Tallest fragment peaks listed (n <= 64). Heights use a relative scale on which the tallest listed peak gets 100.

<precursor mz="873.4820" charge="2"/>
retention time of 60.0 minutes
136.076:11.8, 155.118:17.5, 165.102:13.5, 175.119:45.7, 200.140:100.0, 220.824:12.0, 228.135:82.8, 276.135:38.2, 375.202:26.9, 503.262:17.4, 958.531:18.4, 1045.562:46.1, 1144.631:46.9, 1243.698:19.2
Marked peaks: y1 +R (175.119) | y9 (958.531) | y10 +S (1045.562) | y11 +V (1144.631) | y12 +V (1243.698) | b2 +[Carbamidomethyl]-GI (228.135) | b3 +F (375.202) | b4 +Q (503.262) | a2 (200.140) | internal-FQ (276.135)
Best candidate: [Carbamidomethyl]-GIFQVVSGGTVLQLDR
Confidence in the match: 35%
Lower-ranked matches: none

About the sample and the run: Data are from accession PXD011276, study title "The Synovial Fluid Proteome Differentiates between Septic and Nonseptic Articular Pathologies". Organism of origin: Equus caballus. Proteolysis: trypsin. The spectra were recorded on Q Exactive.